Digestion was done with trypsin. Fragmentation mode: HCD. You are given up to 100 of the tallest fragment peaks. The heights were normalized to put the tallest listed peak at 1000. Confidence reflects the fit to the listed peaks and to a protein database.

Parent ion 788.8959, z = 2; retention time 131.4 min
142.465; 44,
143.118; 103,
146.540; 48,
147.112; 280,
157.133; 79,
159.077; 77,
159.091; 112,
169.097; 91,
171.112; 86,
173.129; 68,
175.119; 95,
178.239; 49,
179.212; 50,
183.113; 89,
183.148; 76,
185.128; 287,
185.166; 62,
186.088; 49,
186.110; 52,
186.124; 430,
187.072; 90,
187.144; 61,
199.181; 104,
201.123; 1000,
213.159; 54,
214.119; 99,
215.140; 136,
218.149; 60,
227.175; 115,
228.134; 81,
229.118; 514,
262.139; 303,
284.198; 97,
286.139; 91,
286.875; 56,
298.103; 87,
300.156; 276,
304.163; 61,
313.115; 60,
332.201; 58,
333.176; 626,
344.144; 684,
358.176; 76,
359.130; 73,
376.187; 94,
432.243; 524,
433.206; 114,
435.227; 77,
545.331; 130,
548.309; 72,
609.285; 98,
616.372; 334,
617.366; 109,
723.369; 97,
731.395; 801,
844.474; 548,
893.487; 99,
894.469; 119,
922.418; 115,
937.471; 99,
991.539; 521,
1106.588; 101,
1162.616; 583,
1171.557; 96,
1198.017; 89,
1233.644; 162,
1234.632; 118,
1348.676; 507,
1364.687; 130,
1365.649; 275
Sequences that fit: {"VEDAGNFLDALVADK": "99%"}
PTMs: none
Molecular formula: C69H109N17O25
Mass error: -0.5 ppm
Share of listed intensity explained: 68%
Backbone bonds with an ion: 12 of 14
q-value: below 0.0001
Observed mass: 1575.777 Da
Residues the ladder does not order: V1-E2, G5-N6
Explained peaks:
143.118 → VA-CO internal
147.112 → y1
157.133 → AL-CO internal
159.077 → DA-CO internal
171.112 → VA internal
185.128 → AL internal
185.166 → LV-CO internal
187.072 → DA internal
201.123 → a2
213.159 → LV internal
229.118 → b2
262.139 → y2
284.198 → ALV internal
286.139 → VAD internal
300.156 → LDA internal
333.176 → y3
344.144 → b3
376.187 → FLD internal
432.243 → y4
545.331 → y5
616.372 → y6
731.395 → y7
844.474 → y8
991.539 → y9
1162.616 → y11
1233.644 → y12
1348.676 → y13